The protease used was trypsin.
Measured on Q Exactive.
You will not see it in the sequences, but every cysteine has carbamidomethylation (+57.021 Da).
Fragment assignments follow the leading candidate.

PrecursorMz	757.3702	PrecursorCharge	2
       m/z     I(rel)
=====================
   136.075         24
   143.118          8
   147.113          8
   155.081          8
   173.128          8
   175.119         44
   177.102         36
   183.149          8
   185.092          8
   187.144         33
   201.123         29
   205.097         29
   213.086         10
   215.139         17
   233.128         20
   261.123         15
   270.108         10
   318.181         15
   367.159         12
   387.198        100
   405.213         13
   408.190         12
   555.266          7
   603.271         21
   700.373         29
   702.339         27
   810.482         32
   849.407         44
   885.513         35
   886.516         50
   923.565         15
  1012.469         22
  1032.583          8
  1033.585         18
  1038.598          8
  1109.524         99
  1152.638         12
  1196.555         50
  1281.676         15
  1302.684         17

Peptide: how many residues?
It contains 13 residues.

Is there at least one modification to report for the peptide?
No reportable modification.

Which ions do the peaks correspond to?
[(175.119, "y1+"), (387.198, "y3+"), (603.271, "y5+"), (702.339, "y6+"), (849.407, "y7+"), (1012.469, "y8+"), (1109.524, "y9+"), (555.266, "y9++"), (1196.555, "y10+"), (205.097, "b2+"), (318.181, "b3+"), (405.213, "b4+"), (177.102, "a2+"), (173.128, "IS-CO internal"), (185.092, "SP internal"), (201.123, "IS internal"), (213.086, "DP internal"), (233.128, "PY-CO internal"), (261.123, "PY internal"), (408.190, "PYF internal"), (136.075, "imm Y")]

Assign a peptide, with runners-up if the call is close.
{"GFISPYFVTDPDR": 0.99}

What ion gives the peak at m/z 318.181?
It is b3+ at m/z 318.181: the first 3 residues (GFI), charge 1+.

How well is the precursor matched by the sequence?
+0.6 ppm, based on a calculated m/z of 757.3697.

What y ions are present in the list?
y1, y3, y5, y6, y7, y8, y9 and y10.